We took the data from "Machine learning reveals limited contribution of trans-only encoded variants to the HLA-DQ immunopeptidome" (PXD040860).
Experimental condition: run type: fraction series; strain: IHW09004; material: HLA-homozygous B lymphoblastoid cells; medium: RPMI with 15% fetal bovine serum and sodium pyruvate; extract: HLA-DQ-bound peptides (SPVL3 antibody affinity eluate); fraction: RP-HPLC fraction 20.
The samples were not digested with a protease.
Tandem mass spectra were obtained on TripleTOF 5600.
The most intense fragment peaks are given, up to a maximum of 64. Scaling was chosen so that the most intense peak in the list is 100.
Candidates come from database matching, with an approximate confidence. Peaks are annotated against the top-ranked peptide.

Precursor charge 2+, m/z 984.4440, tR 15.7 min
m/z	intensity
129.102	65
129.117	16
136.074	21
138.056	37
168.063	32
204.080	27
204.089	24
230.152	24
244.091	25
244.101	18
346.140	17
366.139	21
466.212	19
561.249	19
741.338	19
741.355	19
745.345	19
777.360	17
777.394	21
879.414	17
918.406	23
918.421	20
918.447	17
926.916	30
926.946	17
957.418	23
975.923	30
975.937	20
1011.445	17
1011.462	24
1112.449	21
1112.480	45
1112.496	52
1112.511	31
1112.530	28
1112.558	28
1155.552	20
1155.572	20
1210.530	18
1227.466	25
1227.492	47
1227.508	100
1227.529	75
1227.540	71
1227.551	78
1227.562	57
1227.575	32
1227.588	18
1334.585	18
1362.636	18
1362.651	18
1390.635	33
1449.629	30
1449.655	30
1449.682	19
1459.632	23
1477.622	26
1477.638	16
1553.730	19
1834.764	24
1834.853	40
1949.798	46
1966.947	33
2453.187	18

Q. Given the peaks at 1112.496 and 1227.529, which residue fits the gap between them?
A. Subtraction gives 115.033, which matches the residue mass of aspartate (D) (115.027).

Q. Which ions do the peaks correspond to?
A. 136.074 is immonium Y; 244.091 is b2; 561.249 is y5-NH3; 741.338 is y6; 777.360 is b6; 918.406 is b15(2+); 926.916 is y15(2+); 957.418 is y8; 975.923 is precursor-NH3(2+); 1011.445 is b8; 1112.496 is b9; 1227.529 is b10; 1449.629 is y12-H2O; 1459.632 is b12-H2O; 1477.622 is b12; 1834.853 is y15-H2O

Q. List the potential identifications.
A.
1. DQRTEFSFTDYSTKEN [99%]